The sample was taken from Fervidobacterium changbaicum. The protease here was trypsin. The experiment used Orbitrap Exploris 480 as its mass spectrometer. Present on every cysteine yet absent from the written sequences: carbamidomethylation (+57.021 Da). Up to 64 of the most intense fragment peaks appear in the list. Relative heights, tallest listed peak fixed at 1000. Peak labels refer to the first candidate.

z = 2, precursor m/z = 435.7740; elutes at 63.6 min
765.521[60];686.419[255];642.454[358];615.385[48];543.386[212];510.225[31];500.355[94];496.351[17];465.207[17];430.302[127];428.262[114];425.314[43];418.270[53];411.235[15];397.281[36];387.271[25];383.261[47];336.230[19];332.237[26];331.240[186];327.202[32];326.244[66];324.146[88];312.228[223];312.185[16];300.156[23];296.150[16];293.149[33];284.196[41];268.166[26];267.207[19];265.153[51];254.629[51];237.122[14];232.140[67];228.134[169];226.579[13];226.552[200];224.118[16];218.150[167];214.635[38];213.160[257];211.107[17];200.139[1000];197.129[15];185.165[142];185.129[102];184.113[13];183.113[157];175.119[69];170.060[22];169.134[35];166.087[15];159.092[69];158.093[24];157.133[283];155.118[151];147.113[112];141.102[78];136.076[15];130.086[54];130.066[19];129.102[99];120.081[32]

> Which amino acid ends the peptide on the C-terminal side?
Arginine, symbol R.

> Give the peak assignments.
175.119 -> y1, 387.271 -> y3, 500.355 -> y4, 615.385 -> y5, 686.419 -> y6, 185.129 -> b2, 158.093 -> y1-NH3, 157.133 -> a2

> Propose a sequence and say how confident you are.
AIADILVR (confidence 0.95)

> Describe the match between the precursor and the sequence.
The error is 0.0 ppm, given a calculated m/z of 435.7740.

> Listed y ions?
y1, y3, y4, y5 and y6.